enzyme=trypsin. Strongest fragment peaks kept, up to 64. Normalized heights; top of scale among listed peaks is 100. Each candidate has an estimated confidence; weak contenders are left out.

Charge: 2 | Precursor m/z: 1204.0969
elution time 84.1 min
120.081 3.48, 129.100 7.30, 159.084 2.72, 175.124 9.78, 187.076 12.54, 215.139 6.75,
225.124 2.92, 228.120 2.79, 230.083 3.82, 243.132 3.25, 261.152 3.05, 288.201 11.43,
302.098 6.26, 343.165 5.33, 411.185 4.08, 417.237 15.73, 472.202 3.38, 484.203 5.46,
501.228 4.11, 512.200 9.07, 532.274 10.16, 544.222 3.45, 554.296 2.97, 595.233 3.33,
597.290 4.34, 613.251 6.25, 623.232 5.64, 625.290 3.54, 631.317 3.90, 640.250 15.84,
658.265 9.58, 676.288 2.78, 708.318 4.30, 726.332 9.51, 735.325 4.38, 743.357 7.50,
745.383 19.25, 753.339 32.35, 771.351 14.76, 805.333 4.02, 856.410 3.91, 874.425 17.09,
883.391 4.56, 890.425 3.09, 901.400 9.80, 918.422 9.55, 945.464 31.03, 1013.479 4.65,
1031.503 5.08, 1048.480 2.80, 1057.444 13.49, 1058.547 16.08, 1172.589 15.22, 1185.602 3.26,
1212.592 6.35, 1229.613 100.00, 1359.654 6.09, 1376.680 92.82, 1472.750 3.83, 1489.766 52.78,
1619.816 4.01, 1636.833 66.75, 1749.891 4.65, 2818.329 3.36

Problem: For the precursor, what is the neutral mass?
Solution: The expression (m/z − 1.00728) × 2 evaluates to 2406.179 Da.

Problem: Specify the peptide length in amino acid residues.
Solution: Residues: 21.

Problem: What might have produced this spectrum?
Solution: EIGEDNIFLFGNLAENVDELR (0.99)

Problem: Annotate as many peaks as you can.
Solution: imm(F) = 120.081, a_2 = 215.139, b_2-H2O = 225.124, b_2 = 243.132, y_2 = 288.201, int. GED = 302.098, b_4-H2O = 411.185, int. EDNI = 472.202, y_4 = 532.274, b_5 = 544.222, b_6-H2O = 640.250, b_6 = 658.265, a_7 = 743.357, y_6 = 745.383, b_7-H2O = 753.339, b_7 = 771.351, y_7-H2O = 856.410, y_7 = 874.425, a_8 = 890.425, b_8-NH3 = 901.400, b_8 = 918.422, y_8 = 945.464, b_9 = 1031.503, y_9 = 1058.547, y_10 = 1172.589, y_11-NH3 = 1212.592, y_11 = 1229.613, y_12-NH3 = 1359.654, y_12 = 1376.680, y_13-NH3 = 1472.750, y_13 = 1489.766, y_14-NH3 = 1619.816, y_14 = 1636.833

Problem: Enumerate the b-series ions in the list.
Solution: b2, b5, b6, b7, b8 and b9.

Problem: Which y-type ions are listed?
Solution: y2, y4, y6, y7, y8, y9, y10, y11, y12, y13 and y14.

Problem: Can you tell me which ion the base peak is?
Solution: The peak at m/z 1229.613 belongs to y_11, i.e. the last 11 residues (GNLAENVDELR), charge 1+.

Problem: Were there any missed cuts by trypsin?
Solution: The peptide contains none.